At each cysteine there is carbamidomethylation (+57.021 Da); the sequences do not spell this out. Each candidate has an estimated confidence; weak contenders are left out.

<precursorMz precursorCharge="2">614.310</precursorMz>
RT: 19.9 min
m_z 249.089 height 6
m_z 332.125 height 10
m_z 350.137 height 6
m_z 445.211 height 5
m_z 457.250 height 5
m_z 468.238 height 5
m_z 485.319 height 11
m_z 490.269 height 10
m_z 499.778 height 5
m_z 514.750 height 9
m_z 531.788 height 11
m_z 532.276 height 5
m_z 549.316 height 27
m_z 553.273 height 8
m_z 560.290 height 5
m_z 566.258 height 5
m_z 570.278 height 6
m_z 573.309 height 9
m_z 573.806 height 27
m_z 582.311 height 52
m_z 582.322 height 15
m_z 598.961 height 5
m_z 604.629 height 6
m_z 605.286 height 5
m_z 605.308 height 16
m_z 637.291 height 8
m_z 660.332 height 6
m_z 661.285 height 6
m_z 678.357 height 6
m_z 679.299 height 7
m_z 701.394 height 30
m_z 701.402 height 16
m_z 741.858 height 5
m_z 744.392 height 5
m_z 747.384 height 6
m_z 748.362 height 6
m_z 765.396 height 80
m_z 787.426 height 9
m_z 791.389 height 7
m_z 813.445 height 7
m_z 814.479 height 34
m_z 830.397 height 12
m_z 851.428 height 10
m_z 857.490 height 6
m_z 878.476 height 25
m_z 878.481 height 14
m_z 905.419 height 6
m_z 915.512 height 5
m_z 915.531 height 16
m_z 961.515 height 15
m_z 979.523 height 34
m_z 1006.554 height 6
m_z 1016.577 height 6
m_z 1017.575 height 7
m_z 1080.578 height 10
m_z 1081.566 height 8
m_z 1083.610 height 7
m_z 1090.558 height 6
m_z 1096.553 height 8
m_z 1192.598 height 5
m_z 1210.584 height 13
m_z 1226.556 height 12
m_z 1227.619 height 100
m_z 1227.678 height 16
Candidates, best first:
1. M[Oxidation]TTLSEVM[Oxidation]RK (0.99)
PTMs: oxidation on M1 and oxidation on M8 | Share of listed intensity explained: 52% | Cleavages seen: 6 of 9 | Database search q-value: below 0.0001 | Residues the ladder does not order: V7-K10
Fragment matches:
m_z 249.089 height 6 ann b2
m_z 332.125 height 10 ann b3-18
m_z 350.137 height 6 ann b3
m_z 445.211 height 5 ann b4-18
m_z 457.250 height 5 ann ?
m_z 468.238 height 5 ann ?
m_z 485.319 height 11 ann y4-64
m_z 490.269 height 10 ann y8^2+
m_z 499.778 height 5 ann ?
m_z 514.750 height 9 ann ?
m_z 531.788 height 11 ann y9-18^2+
m_z 532.276 height 5 ann y9-17^2+
m_z 549.316 height 27 ann y4
m_z 553.273 height 8 ann ?
m_z 560.290 height 5 ann ?
m_z 566.258 height 5 ann ?
m_z 570.278 height 6 ann ?
m_z 573.309 height 9 ann ?
m_z 573.806 height 27 ann ?
m_z 582.311 height 52 ann prec-64^2+
m_z 582.322 height 15 ann ?
m_z 598.961 height 5 ann ?
m_z 604.629 height 6 ann ?
m_z 605.286 height 5 ann ?
m_z 605.308 height 16 ann prec-18^2+
m_z 637.291 height 8 ann ?
m_z 660.332 height 6 ann ?
m_z 661.285 height 6 ann b6-18
m_z 678.357 height 6 ann y5
m_z 679.299 height 7 ann b6
m_z 701.394 height 30 ann y6-64
m_z 701.402 height 16 ann ?
m_z 741.858 height 5 ann ?
m_z 744.392 height 5 ann ?
m_z 747.384 height 6 ann y6-18
m_z 748.362 height 6 ann y6-17
m_z 765.396 height 80 ann y6
m_z 787.426 height 9 ann ?
m_z 791.389 height 7 ann ?
m_z 813.445 height 7 ann ?
m_z 814.479 height 34 ann y7-64
m_z 830.397 height 12 ann ?
m_z 851.428 height 10 ann ?
m_z 857.490 height 6 ann ?
m_z 878.476 height 25 ann y7
m_z 878.481 height 14 ann ?
m_z 905.419 height 6 ann ?
m_z 915.512 height 5 ann ?
m_z 915.531 height 16 ann y8-64
m_z 961.515 height 15 ann y8-18
m_z 979.523 height 34 ann y8
m_z 1006.554 height 6 ann ?
m_z 1016.577 height 6 ann y9-64
m_z 1017.575 height 7 ann y9-64 M+1
m_z 1080.578 height 10 ann y9
m_z 1081.566 height 8 ann ?
m_z 1083.610 height 7 ann ?
m_z 1090.558 height 6 ann ?
m_z 1096.553 height 8 ann ?
m_z 1192.598 height 5 ann ?
m_z 1210.584 height 13 ann ?
m_z 1226.556 height 12 ann ?
m_z 1227.619 height 100 ann ?
m_z 1227.678 height 16 ann ?

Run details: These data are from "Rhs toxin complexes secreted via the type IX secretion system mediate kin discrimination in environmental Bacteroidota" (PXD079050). Taxon: Chryseobacterium nematophagum. Experimental condition: material: culture supernatant (secreted proteins); time: overnight culture; extract: TCA precipitation. Proteins were subjected to digestion with trypsin. Instrument for these spectra: timsTOF HT.